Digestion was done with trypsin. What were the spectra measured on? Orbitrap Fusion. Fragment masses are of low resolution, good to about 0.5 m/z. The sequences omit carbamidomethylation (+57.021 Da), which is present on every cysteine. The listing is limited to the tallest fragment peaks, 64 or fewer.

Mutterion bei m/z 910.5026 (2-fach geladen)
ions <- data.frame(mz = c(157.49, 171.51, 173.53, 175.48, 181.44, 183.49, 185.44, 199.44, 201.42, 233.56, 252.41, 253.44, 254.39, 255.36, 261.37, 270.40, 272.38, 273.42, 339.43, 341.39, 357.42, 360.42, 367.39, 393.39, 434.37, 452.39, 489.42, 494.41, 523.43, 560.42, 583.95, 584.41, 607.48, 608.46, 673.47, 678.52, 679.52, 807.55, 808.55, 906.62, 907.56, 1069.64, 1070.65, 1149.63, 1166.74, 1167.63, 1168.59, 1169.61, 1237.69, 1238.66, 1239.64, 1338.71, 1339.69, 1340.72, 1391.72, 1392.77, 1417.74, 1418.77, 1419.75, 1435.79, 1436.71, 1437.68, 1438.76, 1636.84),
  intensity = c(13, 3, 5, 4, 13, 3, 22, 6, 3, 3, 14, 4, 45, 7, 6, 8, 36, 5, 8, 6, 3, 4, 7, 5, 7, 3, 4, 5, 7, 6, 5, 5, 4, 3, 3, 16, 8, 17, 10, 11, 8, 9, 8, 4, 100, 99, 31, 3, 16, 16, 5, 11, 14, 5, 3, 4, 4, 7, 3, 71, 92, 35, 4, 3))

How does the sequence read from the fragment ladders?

The precursor m/z of 910.5026 at charge 2+ translates to a neutral mass of 1818.991 Da.

y ladder, read from the C-terminal end, beginning with water plus a proton (19.018):
y? 393.39: +374.37 = a gap, not read here
y? 494.41: +101.02 = T
y? 607.48: +113.07 = L/I
y? 678.52: +71.04 = A
y? 807.55: +129.03 = E
y? 906.62: +99.07 = V
y? 1069.64: +163.02 = Y
y? 1166.74: +97.10 = P
y? 1237.69: +70.95 = A
y? 1338.71: +101.02 = T
y? 1435.79: +97.08 = P
Step from the last y ion to MH+: 384.21 = a gap, not read here

b ions read from the N-terminal end; the starting point is a proton (1.007):
b2 185.44: +184.43 = tentatively A + L/I, or P + S, order unknown
b3 272.38: +86.94 = S

b 272.38 plus y 1435.79 differs from the neutral mass plus two protons by 112.84 = L/I

These singly charged ions give only part of the sequence: <gap 184.43>SLPTAPYVEALT<gap 374.37>. L is written for L/I.

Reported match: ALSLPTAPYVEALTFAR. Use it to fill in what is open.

184.43 Da is AL, whose residues add up to 184.121.
374.37 Da is FAR, whose residues add up to 374.207.
Peptide mass: 1818.988 Da (calculated).

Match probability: 99%
Matched peaks: 393.39 = y3 | 494.41 = y4 | 607.48 = y5 | 678.52 = y6 | 807.55 = y7 | 906.62 = y8 | 1069.64 = y9 | 1166.74 = y10 | 583.95 = y10^2 | 1237.69 = y11 | 1338.71 = y12 | 1435.79 = y13 | 185.44 = b2 | 272.38 = b3 | 1149.63 = y10-NH3 | 1417.74 = y13-H2O | 1418.77 = y13-NH3 | 254.39 = b3-H2O | 367.39 = b4-H2O | 357.42 = a4 | 679.52 = y6 isotope | 808.55 = y7 isotope | 907.56 = y8 isotope | 1070.65 = y9 isotope | 1419.75 = y13-NH3 isotope